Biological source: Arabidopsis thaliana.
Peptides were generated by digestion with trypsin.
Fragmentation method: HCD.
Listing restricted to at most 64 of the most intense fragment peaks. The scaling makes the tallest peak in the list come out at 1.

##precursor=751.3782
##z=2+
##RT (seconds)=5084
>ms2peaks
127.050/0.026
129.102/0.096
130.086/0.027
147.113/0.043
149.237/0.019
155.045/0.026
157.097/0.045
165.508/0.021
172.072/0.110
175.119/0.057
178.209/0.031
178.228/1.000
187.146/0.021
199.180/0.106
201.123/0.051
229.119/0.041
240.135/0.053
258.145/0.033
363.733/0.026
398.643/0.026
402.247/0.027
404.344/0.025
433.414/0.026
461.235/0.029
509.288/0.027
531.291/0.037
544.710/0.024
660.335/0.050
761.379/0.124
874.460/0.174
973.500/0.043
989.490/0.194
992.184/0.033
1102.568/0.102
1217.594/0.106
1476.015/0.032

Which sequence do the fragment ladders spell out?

Neutral mass 1500.742 Da (precursor m/z 751.3782, 2+).

y-ion ladder, read starting at the C-terminus, from H2O plus a proton (19.018):
y1 175.119: +156.101 = R
y3 402.247: +227.128 = possibly A + R, or L/I + N, or Q + V
y4 531.291: +129.044 = E
y5 660.335: +129.044 = E
y6 761.379: +101.044 = T
y7 874.460: +113.081 = L/I
y8 989.490: +115.030 = D
y9 1102.568: +113.078 = L/I
y10 1217.594: +115.026 = D
MH+ - last y ion: 284.16 = possibly Q + R

So far the sequence reads (284.16 Da)DLDLTEE(227.128 Da)R, with masses in place of the unread parts. L stands for leucine or isoleucine, which have the same mass.

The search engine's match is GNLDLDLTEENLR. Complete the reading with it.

GNL accounts for the 284.16 gap (calc. 284.148).
NL accounts for the 227.128 gap (calc. 227.127).
The peptide's calculated mass is 1500.742 Da.

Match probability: 0.99
Interpreted peaks: b2-NH3 at 155.05; b2 at 172.07; y1 at 175.12; y3 at 402.25; y4 at 531.29; y5 at 660.34; y6 at 761.38; y7 at 874.46; y8 at 989.49; y9 at 1102.57; y10 at 1217.59